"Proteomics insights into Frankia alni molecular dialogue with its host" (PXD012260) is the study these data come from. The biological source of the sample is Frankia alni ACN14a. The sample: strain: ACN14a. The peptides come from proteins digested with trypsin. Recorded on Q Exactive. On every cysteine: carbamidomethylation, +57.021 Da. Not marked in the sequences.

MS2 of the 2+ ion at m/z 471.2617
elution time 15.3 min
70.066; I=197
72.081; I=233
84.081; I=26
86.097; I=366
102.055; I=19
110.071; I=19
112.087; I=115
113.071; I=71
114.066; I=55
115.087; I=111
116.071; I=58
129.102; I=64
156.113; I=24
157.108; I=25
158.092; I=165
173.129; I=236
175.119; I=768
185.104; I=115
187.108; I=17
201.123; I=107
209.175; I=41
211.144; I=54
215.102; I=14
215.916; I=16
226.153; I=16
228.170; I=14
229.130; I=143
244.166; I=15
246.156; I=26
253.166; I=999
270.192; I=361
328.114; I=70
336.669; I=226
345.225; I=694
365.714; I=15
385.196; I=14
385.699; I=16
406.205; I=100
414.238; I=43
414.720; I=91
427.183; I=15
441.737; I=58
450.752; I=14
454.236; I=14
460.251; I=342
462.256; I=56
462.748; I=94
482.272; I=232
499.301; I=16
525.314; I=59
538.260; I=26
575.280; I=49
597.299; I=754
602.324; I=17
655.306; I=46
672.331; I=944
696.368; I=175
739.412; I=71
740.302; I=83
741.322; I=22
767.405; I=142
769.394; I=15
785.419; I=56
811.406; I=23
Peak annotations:
175.119	y1 +R
246.156	y2 +A
345.225	y3 +V
460.251	y4 +D
575.280	y5 +D
672.331	y6 +P
336.669	y6(2+)
414.720	y7(2+) +R
270.192	b2 +IR
482.272	b4 +PD
597.299	b5 +D
696.368	b6 +V
767.405	b7 +A
157.108	y1-H2O
158.092	y1-NH3
229.130	y2-NH3
655.306	y6-NH3
811.406	y7-NH3
406.205	y7-NH3(2+)
253.166	b2-NH3
739.412	a7
462.256	prec-H2O(2+)
462.748	prec-NH3(2+)
187.108	int DV-CO
215.102	int DV
328.114	int PDD
427.183	int PDDV
70.066	immonium P
72.081	immonium V
86.097	immonium L/I
112.087	immonium R-NH3
Likeliest peptide: IRPDDVAR (0.99)
Explained intensity: 83%
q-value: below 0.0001
Species: Frankia alni
Residues whose order the peaks leave open: none